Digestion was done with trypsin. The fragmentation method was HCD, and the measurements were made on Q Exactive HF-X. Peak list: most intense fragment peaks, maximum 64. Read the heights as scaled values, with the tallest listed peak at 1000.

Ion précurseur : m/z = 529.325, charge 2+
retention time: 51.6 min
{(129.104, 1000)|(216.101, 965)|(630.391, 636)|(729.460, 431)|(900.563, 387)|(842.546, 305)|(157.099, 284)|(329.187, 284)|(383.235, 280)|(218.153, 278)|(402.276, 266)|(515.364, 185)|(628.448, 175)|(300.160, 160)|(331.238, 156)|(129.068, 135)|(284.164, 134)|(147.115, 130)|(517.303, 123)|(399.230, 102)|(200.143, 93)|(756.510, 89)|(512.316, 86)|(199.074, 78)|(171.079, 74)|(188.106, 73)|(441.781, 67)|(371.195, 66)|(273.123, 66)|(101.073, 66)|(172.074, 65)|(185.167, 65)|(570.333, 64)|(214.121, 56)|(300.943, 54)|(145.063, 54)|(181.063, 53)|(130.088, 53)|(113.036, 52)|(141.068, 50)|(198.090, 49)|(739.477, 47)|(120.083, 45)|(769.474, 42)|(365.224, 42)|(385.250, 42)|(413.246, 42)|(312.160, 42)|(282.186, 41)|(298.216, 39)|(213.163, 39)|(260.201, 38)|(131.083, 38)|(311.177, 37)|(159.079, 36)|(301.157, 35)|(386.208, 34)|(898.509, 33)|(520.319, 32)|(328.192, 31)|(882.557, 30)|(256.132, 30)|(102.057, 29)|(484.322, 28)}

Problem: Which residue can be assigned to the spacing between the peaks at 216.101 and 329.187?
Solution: The observed gap, 113.086, agrees with the residue mass of leucine or isoleucine (L/I), 113.084.

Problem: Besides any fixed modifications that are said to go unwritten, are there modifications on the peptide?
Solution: Negative.

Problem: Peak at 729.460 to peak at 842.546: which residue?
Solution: Gap: 113.086 | Match: leucine or isoleucine (L/I) | Residue mass: 113.084

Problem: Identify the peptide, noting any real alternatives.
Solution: TNLVLDAIAK
Reliability: confident, 99%

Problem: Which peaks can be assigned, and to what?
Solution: 129.104 = y1-H2O | 130.088 = y1-NH3 | 147.115 = y1 | 185.167 = internal LV-CO | 188.106 = a2 | 198.090 = b2-H2O | 199.074 = b2-NH3 | 200.143 = y2-H2O | 213.163 = internal LV | 216.101 = b2 | 218.153 = y2 | 300.160 = internal LDA | 311.177 = b3-H2O | 312.160 = b3-NH3 | 328.192 = internal VLD | 329.187 = b3 | 331.238 = y3 | 371.195 = internal DAIA | 385.250 = y4-NH3 | 399.230 = internal VLDA | 402.276 = y4 | 413.246 = internal LDAI | 517.303 = y5 | 520.319 = p-H2O++ | 630.391 = y6 | 729.460 = y7 | 842.546 = y8